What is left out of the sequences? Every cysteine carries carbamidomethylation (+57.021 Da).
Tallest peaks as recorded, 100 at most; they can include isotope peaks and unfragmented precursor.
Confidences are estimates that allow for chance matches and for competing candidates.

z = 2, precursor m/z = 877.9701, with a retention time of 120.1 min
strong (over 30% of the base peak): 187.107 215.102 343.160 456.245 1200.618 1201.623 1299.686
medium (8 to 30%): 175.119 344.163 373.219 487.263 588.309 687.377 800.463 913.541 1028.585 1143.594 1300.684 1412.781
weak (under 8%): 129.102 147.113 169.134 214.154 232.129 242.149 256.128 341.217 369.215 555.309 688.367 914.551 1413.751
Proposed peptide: DVQIVGDDLLVTNPTR (confidence 0.99)
PTMs: none
Elemental formula: C75H127N21O27
Precursor error: +2.6 ppm
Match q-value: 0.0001
Neutral mass: 1753.926 Da
Order taken from the database: D1-V2, P14-T15
Peak identities:
175.119: y1
187.107: a2
214.154: internal QI-CO
215.102: b2
242.149: internal QI
341.217: internal VQI
343.160: b3
344.163: b3 iso1
373.219: y3
456.245: b4
487.263: y4
555.309: b5
588.309: y5
687.377: y6
800.463: y7
913.541: y8
914.551: y8 iso1
1028.585: y9
1143.594: y10
1200.618: y11
1201.623: y11 iso1
1299.686: y12
1300.684: y12 iso1
1412.781: y13

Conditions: Digestion enzyme: trypsin. Data acquired on Q Exactive Plus.